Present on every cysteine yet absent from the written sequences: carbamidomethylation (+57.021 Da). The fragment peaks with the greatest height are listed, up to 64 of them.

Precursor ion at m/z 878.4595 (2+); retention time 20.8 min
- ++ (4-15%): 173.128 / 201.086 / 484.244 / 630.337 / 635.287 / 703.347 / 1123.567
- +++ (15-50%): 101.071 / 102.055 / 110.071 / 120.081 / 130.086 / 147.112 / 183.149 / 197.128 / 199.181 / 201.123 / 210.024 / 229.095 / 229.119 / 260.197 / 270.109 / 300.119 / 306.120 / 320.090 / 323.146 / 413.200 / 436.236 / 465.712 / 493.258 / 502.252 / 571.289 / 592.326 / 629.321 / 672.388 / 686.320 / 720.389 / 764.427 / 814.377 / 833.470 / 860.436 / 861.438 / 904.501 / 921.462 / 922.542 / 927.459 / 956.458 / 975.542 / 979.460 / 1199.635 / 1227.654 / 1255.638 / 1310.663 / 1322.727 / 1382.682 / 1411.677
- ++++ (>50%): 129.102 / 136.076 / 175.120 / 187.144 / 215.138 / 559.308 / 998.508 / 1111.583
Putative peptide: LIM[+15.9949]DGVLAIQDGQNPR
How sure: 99%
Other candidates: none found
Modifications: oxidation on M3
Theoretical neutral mass: 1754.8985 Da
Intensity explained: 18%
Bond coverage: 8 of 15
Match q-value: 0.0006
Organism: Vibrio cholerae
Neutral mass: 1754.904 Da
Order taken from the database: L1-M3, D4-V6, G12-P15
Ions assigned:
175.120  y1 +R
571.289  y5
686.320  y6 +D
814.377  y7 +Q
927.459  y8 +I
998.508  y9 +A
1111.583  y10 +L
1382.682  y13 +DGV
199.181  a2
101.071  imm(Q)

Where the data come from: This one is from Vibrio cholerae O1 biovar El Tor str. N16961. Experimental condition: strain: N16961; material: membrane fraction; fraction: gel band 10. Digestion was done with trypsin. The mass spectrometer used for acquisition was Orbitrap Fusion Lumos.